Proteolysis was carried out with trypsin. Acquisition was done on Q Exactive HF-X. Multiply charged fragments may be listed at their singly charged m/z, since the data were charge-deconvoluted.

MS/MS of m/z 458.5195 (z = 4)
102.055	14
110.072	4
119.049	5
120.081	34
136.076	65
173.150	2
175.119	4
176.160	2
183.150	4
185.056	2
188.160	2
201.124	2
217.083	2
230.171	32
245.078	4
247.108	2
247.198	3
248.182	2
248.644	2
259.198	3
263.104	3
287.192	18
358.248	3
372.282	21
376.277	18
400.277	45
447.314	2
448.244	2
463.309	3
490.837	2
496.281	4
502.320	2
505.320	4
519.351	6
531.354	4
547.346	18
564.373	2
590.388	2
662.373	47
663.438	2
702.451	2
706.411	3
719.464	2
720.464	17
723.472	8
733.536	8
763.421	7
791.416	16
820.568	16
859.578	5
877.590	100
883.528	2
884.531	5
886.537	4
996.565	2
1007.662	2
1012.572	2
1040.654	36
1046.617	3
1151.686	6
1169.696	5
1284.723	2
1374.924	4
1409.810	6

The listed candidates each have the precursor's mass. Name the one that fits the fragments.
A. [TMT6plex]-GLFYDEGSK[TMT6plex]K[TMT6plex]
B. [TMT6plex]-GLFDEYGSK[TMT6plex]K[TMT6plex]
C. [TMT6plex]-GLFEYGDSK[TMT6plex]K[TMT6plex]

Answer: B

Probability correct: 99%
Fragment matches:
376.277 y1
733.536 y2
820.568 y3
877.590 y4
1040.654 y5
1169.696 y6
1284.723 y7
287.192 b1
400.277 b2
547.346 b3
662.373 b4
791.416 b5
859.578 y4-H2O
1151.686 y6-H2O
259.198 a1
372.282 a2
519.351 a3
763.421 a5
217.083 int DE-CO
245.078 int DE
263.104 int FD
502.320 int GSK[TMT6plex]
102.055 immonium E
120.081 immonium F
136.076 immonium Y
230.171 tag ion